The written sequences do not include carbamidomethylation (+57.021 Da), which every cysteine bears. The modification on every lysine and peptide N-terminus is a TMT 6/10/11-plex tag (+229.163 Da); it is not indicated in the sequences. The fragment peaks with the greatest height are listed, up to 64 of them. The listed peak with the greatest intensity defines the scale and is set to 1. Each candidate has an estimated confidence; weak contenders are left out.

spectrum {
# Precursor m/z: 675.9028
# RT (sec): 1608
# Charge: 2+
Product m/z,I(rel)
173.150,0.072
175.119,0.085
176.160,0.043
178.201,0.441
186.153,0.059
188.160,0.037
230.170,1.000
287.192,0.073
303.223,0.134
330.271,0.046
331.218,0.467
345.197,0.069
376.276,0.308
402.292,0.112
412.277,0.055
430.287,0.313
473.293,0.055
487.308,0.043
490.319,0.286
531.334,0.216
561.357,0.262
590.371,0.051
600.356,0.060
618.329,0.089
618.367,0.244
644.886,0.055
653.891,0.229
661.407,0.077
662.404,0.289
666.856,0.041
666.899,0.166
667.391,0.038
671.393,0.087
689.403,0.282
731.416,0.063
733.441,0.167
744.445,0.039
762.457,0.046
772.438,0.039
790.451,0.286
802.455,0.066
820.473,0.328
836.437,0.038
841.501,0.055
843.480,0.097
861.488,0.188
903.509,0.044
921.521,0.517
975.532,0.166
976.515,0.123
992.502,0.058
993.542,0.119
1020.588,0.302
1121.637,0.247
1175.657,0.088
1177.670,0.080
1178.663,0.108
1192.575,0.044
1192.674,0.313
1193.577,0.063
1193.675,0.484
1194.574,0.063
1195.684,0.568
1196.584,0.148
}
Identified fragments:
230.17 whole tag
303.22 a1
331.22 b1
376.28 y1
402.29 a2
412.28 b2-H2O
430.29 b2
473.29 y2-NH3
490.32 y2
531.33 b3
561.36 y3
590.37 a4
600.36 b4-H2O
618.37 b4
661.41 a5
662.40 y4
666.90 prec-H2O²⁺
667.39 prec-NH3²⁺
671.39 b5-H2O
689.40 b5
733.44 y5
762.46 a6
772.44 b6-H2O
790.45 b6
802.46 y6-H2O
820.47 y6
843.48 b7-H2O
861.49 b7
903.51 y7-H2O
921.52 y7
975.53 b8
1020.59 y8
Rank 1: TVTSATANK (confidence 99%)
Calculated monoisotopic mass: 1349.7920 Da | Precursor mass error: -0.7 ppm | Intensity explained: 62% | Bonds covered: 8 of 8 | Precursor neutral mass: 1349.791 Da

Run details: The sample is from Mus musculus. Recorded for this sample: run type: fraction series; material: liver; genotype: Hlcs floxed; time: 24 h fasted; tmt mix: eGFP-injected control and iCre-injected Hlcs liver knockout; fraction: 4. The peptides result from digestion with trypsin. Fragmentation: HCD; instrument: Orbitrap Fusion Lumos.